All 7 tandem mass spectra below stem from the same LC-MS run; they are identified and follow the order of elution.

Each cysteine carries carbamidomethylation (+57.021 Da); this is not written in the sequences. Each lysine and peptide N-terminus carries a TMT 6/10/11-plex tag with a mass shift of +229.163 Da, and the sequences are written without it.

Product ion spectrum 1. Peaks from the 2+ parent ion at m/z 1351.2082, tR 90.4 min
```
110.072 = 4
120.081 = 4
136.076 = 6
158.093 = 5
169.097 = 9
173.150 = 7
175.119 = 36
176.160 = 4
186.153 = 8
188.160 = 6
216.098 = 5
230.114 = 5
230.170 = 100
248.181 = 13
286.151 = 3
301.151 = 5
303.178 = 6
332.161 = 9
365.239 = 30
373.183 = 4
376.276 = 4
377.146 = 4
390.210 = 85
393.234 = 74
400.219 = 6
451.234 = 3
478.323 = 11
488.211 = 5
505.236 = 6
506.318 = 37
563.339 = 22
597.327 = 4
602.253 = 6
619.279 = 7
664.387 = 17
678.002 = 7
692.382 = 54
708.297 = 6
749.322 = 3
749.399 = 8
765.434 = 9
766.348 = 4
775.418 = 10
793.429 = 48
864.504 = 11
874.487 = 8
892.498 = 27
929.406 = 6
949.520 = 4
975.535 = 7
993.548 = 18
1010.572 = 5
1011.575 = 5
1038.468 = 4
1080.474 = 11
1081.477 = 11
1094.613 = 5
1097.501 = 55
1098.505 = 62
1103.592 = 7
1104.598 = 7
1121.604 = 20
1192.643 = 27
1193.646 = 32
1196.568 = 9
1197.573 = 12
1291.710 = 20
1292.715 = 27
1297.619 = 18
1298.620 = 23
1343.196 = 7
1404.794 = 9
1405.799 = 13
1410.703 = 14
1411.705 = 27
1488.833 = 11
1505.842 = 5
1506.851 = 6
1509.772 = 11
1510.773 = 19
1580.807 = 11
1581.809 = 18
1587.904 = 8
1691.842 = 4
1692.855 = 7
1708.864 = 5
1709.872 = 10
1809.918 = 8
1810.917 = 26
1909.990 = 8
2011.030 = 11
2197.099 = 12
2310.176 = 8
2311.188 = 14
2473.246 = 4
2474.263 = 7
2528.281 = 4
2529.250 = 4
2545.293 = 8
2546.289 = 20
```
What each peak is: 175.12 y1 +R, 303.18 y2 +Q, 390.21 y3 +S, 505.24 y4 +D, 619.28 y5 +N, 766.35 y6 +F, 929.41 y7 +Y, 1097.50 y9 +PA, 1196.57 y10 +V, 1297.62 y11 +T, 1410.70 y12 +I, 1509.77 y13 +V, 1580.81 y14 +A, 1708.86 y15 +Q, 1809.92 y16 +T, 393.23 b1 +Y, 506.32 b2 +L, 563.34 b3 +G, 692.38 b4 +E, 793.43 b5 +T, 892.50 b6 +V, 993.55 b7 +T, 1121.60 b8 +Q, 1192.64 b9 +A, 1291.71 b10 +V, 1404.79 b11 +I, 1505.84 b12 +T, 158.09 y1-NH3, 286.15 y2-NH3, 373.18 y3-NH3, 488.21 y4-NH3, 602.25 y5-NH3, 749.32 y6-NH3, 1080.47 y9-NH3, 1691.84 y15-NH3, 775.42 b5-H2O, 874.49 b6-H2O, 975.54 b7-H2O, 1103.59 b8-H2O, 365.24 a1, 478.32 a2, 664.39 a4, 765.43 a5, 864.50 a6, 169.10 int PA, 216.10 int SQ, 230.11 int TQ, 301.15 int TQA, 332.16 int PAY, 377.15 int FND, 400.22 int VTQA, 708.30 int PAYFND, 120.08 Imm-F, 136.08 Imm-Y, 230.17 tag ion, 1081.48 y9-NH3 iso1, 1098.51 y9 iso1, 1104.60 b8-H2O iso1, 1193.65 b9 iso1, 1197.57 y10 iso1, 1292.72 b10 iso1, 1298.62 y11 iso1, 1405.80 b11 iso1, 1506.85 b12 iso1, 1510.77 y13 iso1, 1581.81 y14 iso1, 1692.86 y15-NH3 iso1
Top hit: YLGETVTQAVITVPAYFNDSQR, probability 99%
Molecular formula: C119[13C]4H190N29[15N]O38 | Theoretical neutral mass: 2700.3962 Da | Intensity explained: 81% | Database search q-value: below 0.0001

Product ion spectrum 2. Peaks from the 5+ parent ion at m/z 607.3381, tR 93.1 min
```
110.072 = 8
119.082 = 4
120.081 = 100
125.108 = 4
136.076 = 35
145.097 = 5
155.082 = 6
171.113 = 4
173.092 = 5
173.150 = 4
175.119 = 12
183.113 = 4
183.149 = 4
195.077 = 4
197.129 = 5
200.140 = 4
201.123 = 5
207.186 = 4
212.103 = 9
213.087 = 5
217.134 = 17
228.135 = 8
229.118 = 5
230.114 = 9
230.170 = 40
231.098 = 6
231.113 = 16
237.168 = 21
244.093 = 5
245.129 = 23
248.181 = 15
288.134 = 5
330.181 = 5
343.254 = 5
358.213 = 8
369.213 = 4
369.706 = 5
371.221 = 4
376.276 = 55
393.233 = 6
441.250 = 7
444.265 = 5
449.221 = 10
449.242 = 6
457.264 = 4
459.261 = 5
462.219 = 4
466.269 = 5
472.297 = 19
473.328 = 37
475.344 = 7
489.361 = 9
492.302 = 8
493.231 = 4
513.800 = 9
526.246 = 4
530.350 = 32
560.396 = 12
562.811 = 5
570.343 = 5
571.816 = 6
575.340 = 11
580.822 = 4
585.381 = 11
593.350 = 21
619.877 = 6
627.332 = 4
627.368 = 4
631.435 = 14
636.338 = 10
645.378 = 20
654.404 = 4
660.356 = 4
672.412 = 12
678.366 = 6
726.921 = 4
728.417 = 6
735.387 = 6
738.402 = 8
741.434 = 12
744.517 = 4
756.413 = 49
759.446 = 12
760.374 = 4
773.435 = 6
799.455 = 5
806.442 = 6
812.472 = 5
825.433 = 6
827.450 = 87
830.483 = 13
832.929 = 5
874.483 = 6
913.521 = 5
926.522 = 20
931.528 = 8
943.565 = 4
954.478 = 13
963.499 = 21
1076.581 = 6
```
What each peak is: 376.28 y1 +K, 473.33 y2 +P, 237.17 y2^2+, 530.35 y3 +G, 645.38 y4 +D, 773.44 y5 +Q, 874.48 y6 +T, 343.25 b1 +I, 472.30 b2 +E, 585.38 b3 +L, 672.41 b4 +S, 759.45 b5 +S, 830.48 b6 +A, 931.53 b7 +T, 627.37 y4-H2O, 756.41 y5-NH3, 571.82 y9-NH3^2+, 654.40 b4-H2O, 741.43 b5-H2O, 812.47 b6-H2O, 913.52 b7-H2O, 358.21 int LPF, 459.26 int PFIT, 120.08 Imm-F, 230.17 tag ion
Top hit: IELSSATQTEINLPFITATQDGPK, probability 99%
Molecular formula: C129[13C]8H224N30[15N]2O44 | Theoretical neutral mass: 3031.6483 Da | Intensity explained: 43% | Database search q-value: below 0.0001

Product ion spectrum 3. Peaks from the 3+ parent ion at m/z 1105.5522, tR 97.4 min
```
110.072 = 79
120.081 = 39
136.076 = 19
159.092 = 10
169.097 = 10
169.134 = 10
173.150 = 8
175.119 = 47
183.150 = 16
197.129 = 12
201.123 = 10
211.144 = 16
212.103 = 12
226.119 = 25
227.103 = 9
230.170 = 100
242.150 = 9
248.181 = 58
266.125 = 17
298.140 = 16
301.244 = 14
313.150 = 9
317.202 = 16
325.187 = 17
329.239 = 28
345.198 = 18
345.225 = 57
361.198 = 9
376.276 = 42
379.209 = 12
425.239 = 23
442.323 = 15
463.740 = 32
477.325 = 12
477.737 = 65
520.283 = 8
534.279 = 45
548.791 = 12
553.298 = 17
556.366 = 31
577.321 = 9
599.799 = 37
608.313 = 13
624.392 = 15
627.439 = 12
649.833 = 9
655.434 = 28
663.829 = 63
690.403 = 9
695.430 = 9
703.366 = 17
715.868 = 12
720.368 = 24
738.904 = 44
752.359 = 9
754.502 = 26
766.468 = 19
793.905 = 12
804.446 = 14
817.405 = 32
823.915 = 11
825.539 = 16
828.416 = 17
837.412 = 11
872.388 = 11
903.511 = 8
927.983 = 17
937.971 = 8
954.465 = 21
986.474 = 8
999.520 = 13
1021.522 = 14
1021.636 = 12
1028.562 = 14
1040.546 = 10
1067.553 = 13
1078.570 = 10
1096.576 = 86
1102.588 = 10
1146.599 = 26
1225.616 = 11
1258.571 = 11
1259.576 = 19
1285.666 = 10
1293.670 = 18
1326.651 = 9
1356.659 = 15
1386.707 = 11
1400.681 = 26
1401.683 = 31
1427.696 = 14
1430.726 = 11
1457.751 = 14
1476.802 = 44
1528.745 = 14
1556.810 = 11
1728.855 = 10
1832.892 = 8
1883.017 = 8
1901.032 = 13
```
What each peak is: 175.12 y1 +R, 345.23 y3 +GI, 999.52 y10, 1096.58 y11 +P, 548.79 y11^2+, 1225.62 y12 +E, 1356.66 y13 +M, 1427.70 y14 +A, 1528.75 y15 +T, 1728.86 y17 +SL, 345.20 b1 +D, 703.37 b4 +MVQ, 817.41 b5 +N, 954.47 b6 +H, 477.74 b6^2+, 1067.55 b7 +L, 534.28 b7^2+, 599.80 b8^2+ +M, 1326.65 b9 +Q, 663.83 b9^2+, 720.37 b10^2+ +L, 793.91 b11^2+ +F, 1078.57 y11-H2O, 828.42 b12-H2O^2+, 317.20 a1, 242.15 int LGA, 110.07 Imm-H, 120.08 Imm-F, 230.17 tag ion
Top hit: DMVQNHLMQLFSLTAMEPPNSLGADGIR, probability 99%
Molecular formula: C140[13C]4H233N38[15N]O44S3 | Theoretical neutral mass: 3313.6460 Da | Intensity explained: 44% | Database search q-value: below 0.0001
Probable second peptide in the scan: VLNVVATAADFDAAFTK, 2+, precursor 1106.12. Ions: 376.28 y1, 442.32 b2, 477.33 y2, 556.37 b3, 624.39 y3, 655.43 b4, 695.43 y4, 754.50 b5, 766.47 y5, 825.54 b6, 1028.56 y7, 1285.67 y10, 1386.71 y11, 1457.75 y12, 1556.81 y13, 1883.02 y16

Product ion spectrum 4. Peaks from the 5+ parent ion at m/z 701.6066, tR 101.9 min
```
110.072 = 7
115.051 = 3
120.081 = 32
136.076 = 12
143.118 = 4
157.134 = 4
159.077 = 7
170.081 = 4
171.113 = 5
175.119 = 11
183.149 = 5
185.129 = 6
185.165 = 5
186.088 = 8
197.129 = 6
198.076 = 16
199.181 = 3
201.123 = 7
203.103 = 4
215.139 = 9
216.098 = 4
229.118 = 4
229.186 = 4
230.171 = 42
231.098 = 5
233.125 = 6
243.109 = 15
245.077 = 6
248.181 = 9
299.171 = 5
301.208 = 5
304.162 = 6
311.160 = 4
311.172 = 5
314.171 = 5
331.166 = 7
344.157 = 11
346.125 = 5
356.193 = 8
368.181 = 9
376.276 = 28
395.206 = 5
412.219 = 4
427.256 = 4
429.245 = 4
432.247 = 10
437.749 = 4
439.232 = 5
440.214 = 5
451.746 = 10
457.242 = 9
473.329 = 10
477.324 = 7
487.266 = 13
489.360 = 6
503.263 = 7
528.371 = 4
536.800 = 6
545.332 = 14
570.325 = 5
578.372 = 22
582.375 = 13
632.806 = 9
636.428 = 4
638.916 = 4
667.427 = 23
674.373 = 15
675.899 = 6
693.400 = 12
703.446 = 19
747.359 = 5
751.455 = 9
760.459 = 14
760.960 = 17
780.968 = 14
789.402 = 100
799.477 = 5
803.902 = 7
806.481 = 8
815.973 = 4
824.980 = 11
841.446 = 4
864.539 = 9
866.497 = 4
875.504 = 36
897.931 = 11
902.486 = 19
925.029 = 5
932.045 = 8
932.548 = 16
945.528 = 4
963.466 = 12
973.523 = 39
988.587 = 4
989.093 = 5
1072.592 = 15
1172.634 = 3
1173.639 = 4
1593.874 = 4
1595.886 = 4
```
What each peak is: 376.28 y1 +K, 477.32 y2 +T, 578.37 y3 +T, 693.40 y4 +D, 806.48 y5 +L, 582.38 y6^2+ +K, 638.92 y7^2+ +L, 667.43 y8^2+ +G, 760.46 y10^2+ +DA, 824.98 y11^2+ +E, 875.50 y12^2+ +T, 932.05 y13^2+ +I, 988.59 y14^2+ +L, 301.21 b1 +A, 432.25 b2 +M, 545.33 b3 +L, 674.37 b4 +E, 789.40 b5 +D, 902.49 b6 +I, 973.52 b7 +A, 1072.59 b8 +V, 751.46 y10-H2O^2+, 815.97 y11-H2O^2+, 866.50 y12-H2O^2+, 1593.87 y26-NH3^2+, 945.53 a7, 115.05 int GG, 143.12 int AV-CO, 157.13 int IA-CO, 159.08 int TG, 171.11 int AV, 185.13 int IA, 186.09 int GQ, 197.13 int LT-H2O, 201.12 int DI-CO, 203.10 int TT, 215.14 int LT, 216.10 int TGG, 229.12 int DI, 231.10 int TE, 243.11 int GGQ, 245.08 int ED, 299.17 int GQL, 344.16 int TGGQ, 346.13 int TED, 356.19 int GGQL, 528.37 int GLK, 230.17 tag ion, 760.96 y10^2+ iso1, 932.55 y13^2+ iso1, 989.09 y14^2+ iso1
Top hit: AMLEDIAVLTGGQLITEDAGLKLDTTK, probability 99%
Molecular formula: C146[13C]12H270N33[15N]3O49S | Theoretical neutral mass: 3502.9777 Da | Intensity explained: 64% | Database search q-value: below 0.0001

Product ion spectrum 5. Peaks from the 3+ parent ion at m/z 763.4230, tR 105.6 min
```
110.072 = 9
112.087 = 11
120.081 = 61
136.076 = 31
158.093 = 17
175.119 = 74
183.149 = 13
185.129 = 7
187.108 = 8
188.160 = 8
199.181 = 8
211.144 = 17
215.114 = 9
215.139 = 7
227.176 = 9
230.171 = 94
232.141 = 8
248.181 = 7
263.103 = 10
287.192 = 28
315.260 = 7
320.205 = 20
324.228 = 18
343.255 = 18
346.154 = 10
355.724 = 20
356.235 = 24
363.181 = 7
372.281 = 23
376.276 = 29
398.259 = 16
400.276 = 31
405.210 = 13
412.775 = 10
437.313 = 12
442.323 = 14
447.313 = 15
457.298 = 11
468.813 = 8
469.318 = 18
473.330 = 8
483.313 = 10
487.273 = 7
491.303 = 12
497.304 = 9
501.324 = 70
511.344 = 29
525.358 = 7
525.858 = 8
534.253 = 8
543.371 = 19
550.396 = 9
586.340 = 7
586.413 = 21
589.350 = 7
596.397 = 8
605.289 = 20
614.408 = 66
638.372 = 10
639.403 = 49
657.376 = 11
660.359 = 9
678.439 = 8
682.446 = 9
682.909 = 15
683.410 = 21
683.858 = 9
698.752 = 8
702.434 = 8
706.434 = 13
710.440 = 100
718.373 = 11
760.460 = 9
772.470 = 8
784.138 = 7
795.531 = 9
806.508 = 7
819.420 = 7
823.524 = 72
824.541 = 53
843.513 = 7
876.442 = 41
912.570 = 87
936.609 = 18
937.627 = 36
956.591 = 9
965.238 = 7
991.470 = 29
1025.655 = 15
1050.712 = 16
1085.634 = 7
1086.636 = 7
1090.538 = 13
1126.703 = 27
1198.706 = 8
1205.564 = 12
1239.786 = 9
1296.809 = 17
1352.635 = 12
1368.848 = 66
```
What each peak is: 175.12 y1 +R, 405.21 y3 +TE, 534.25 y4 +E, 605.29 y5 +A, 718.37 y6 +L, 819.42 y7 +T, 876.44 y8 +G, 991.47 y9 +D, 1090.54 y10 +V, 1205.56 y11 +D, 1352.64 y12 +F, 398.26 b2 +PA, 511.34 b3 +L, 639.40 b4 +Q, 710.44 b5 +A, 823.52 b6 +L, 936.61 b7 +I, 1198.71 b9 +FD, 158.09 y1-NH3, 682.45 a5, 795.53 a6, 112.09 Imm-R-NH3, 120.08 Imm-F, 230.17 tag ion
Top hit: PALQALIFDVDGTLAETER, probability 90%
Molecular formula: C99[13C]4H167N24[15N]O33 | Theoretical neutral mass: 2287.2263 Da | Intensity explained: 37% | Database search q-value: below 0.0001

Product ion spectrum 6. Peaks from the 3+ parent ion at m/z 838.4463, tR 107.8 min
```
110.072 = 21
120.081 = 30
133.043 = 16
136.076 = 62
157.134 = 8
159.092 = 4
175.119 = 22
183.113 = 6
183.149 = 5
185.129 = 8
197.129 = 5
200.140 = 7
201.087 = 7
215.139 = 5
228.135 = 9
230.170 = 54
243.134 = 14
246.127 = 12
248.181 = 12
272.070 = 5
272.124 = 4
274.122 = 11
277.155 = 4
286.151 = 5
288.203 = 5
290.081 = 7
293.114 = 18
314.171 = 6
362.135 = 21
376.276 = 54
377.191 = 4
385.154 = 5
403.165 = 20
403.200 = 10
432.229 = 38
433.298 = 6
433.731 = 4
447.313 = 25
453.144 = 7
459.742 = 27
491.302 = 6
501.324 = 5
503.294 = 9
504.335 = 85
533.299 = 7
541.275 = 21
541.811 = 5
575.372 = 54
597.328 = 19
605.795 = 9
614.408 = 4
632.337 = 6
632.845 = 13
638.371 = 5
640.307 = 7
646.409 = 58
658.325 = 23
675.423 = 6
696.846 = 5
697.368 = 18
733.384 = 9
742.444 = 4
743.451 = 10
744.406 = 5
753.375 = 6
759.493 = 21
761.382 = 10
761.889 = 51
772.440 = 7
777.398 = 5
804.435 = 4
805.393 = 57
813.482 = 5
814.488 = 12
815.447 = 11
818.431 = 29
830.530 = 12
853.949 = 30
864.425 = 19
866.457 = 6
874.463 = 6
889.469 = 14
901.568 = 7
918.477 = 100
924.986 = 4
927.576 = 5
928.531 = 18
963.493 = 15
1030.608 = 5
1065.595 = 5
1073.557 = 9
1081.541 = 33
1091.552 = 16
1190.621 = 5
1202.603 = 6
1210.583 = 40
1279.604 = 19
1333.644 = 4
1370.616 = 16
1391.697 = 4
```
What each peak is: 376.28 y1 +K, 447.31 y2 +A, 504.34 y3 +G, 575.37 y4 +A, 646.41 y5 +A, 759.49 y6 +I, 830.53 y7 +A, 901.57 y8 +A, 1030.61 y9 +E, 432.23 b2 +SD, 658.33 b4 +PE, 805.39 b5 +F, 918.48 b6 +L, 1081.54 b7 +Y, 1210.58 b8 +E, 1370.62 b9 +C, 777.40 a5, 157.13 int AI-CO, 185.13 int AI, 201.09 int EA, 215.14 int LE-CO, 243.13 int LE, 246.13 int CL-CO, 272.07 int EC-H2O, 272.12 int EAA, 274.12 int CL, 277.16 int LY, 290.08 int EC, 293.11 int YE, 314.17 int LEA, 385.15 int ECL-H2O, 403.17 int ECL, 453.14 int YEC, 120.08 Imm-F, 133.04 Imm-C(cam), 136.08 Imm-Y, 230.17 tag ion
Top hit: SDPEFLYECLEAAIAAGAK, probability 90%
Molecular formula: C107[13C]8H179N23[15N]2O35S | Theoretical neutral mass: 2512.2925 Da | Intensity explained: 58% | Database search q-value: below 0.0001

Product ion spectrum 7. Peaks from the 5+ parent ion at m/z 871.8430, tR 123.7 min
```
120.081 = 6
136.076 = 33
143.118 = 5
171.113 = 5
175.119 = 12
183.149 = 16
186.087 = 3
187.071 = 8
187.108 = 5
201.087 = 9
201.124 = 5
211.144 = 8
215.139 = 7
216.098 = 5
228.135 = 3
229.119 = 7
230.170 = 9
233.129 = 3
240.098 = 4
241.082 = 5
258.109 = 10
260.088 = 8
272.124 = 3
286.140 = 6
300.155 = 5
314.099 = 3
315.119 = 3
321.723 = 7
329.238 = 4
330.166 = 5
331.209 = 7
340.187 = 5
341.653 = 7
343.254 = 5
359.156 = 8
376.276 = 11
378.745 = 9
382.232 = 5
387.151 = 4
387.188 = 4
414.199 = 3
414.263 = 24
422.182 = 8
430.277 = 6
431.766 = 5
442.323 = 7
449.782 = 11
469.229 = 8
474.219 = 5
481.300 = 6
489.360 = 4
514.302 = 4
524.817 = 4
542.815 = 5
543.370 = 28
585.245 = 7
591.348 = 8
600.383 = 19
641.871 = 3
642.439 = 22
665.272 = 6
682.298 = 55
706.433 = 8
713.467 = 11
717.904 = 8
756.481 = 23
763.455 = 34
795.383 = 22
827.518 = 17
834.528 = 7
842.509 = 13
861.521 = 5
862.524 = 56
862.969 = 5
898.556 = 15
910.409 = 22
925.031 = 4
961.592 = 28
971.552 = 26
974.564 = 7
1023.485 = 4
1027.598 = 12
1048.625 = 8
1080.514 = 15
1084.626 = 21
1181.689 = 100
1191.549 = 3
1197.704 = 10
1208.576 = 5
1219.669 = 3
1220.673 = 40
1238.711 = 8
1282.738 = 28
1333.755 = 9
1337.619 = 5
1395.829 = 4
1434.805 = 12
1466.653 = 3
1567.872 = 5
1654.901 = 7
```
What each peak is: 175.12 y1 +R, 422.18 y3 +SC, 585.25 y4 +Y, 682.30 y5 +P, 341.65 y5^2+, 795.38 y6 +L, 910.41 y7 +D, 1023.49 y8 +I, 1080.51 y9 +G, 1208.58 y10 +Q, 1337.62 y11 +E, 1466.65 y12 +E, 329.24 b1 +V, 543.37 b3 +TL, 642.44 b4 +V, 756.48 b5 +N, 827.52 b6 +A, 898.56 b7 +A, 1027.60 b8 +E, 1084.63 b9 +G, 1197.70 b10 +L, 665.27 y5-NH3, 1191.55 y10-NH3, 240.10 int AEG-H2O, 258.11 int AEG, 272.12 int AAE, 286.14 int DVA, 300.16 int EGL, 330.17 int TID, 387.15 int EEQ, 414.20 int EGLN, 136.08 Imm-Y, 230.17 tag ion
Top hit: VTLVNAAEGLNTTIDVADDTYILDAAEEQGIDLPYSCR, probability 90%
Molecular formula: C185[13C]4H301N46[15N]O68S | Theoretical neutral mass: 4354.1365 Da | Intensity explained: 36% | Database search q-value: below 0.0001
Probable second peptide in the scan: LVTYGVVSGDITPIEEIGIVGVR, 3+, precursor 872.51. Ions: 331.21 y3, 430.28 y4, 442.32 b2, 600.38 y6, 706.43 b4, 713.47 y7, 763.46 b5, 842.51 y8, 862.52 b6, 961.59 b7, 971.55 y9, 1048.63 b8, 1181.69 y11, 1220.67 b10, 1282.74 y12, 1333.76 b11, 1395.83 y13, 1434.81 b12, 1567.87 y15, 1654.90 y16

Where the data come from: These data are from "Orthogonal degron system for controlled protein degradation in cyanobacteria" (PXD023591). Organism(s): Synechococcus elongatus PCC 7942 = FACHB-805. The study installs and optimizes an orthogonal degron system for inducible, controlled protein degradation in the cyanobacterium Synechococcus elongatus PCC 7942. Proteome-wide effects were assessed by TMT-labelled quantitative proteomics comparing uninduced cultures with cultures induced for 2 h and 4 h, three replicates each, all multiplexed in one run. Acetone precipitation, TFE-assisted reduction/alkylation, trypsin/LysC digestion, C18 StageTip cleanup, TMT labelling and pooling; nanoLC C18 125-min gradient on Q Exactive HF-X, top-15 HCD DDA. The sample: strain: PCC 7942; method: TMT labelling, nanoLC-MS/MS Q Exactive HF-X, HCD DDA; mixed conditions: uninduced, 2 h induced, 4 h induced degron system (3 replicates each). Proteins were cut into peptides with trypsin.